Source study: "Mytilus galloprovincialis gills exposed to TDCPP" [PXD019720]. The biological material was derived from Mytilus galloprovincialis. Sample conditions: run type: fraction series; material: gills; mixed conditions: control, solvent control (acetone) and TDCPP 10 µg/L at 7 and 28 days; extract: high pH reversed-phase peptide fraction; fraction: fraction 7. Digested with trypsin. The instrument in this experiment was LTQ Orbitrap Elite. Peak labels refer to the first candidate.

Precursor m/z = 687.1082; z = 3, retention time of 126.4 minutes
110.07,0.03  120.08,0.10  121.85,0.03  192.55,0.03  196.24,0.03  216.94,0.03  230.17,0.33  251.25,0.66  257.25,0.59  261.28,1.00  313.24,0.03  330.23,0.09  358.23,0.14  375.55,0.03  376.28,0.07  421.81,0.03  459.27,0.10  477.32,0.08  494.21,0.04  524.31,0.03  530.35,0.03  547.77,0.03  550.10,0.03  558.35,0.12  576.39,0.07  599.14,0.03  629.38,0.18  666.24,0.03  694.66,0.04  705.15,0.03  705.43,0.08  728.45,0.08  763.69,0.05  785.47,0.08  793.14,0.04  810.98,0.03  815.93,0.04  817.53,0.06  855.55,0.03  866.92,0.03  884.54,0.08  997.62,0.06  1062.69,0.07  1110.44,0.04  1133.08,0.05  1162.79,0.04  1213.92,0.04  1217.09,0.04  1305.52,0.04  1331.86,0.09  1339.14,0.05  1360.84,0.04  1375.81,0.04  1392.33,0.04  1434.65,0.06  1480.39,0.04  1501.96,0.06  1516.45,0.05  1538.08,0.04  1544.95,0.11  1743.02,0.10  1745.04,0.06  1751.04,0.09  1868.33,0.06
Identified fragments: 376.28 y1 +K[TMT6plex]; 477.32 y2 +T; 576.39 y3 +V; 705.43 y4 +E; 1062.69 y5 +K[TMT6plex]; 1331.86 y8 +GVI; 1501.96 y10 +AV; 358.23 b1 +[TMT6plex]-Q; 459.27 b2 +T; 558.35 b3 +V; 629.38 b4 +A; 728.45 b5 +V; 785.47 b6 +G; 884.54 b7 +V; 997.62 b8 +I; 330.23 a1; 530.35 a3; 230.17 tag ion
Potential peptides: {"[TMT6plex]-QTVAVGVIK[TMT6plex]EVTK[TMT6plex]": "99%"}
Theoretical neutral mass: 2058.3021 Da
Mass error: +0.3 ppm
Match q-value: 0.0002
Source protein: Elongation factor 1-alpha (EF1-alpha, Q6BD10)
Protein's organism: Mytilus galloprovincialis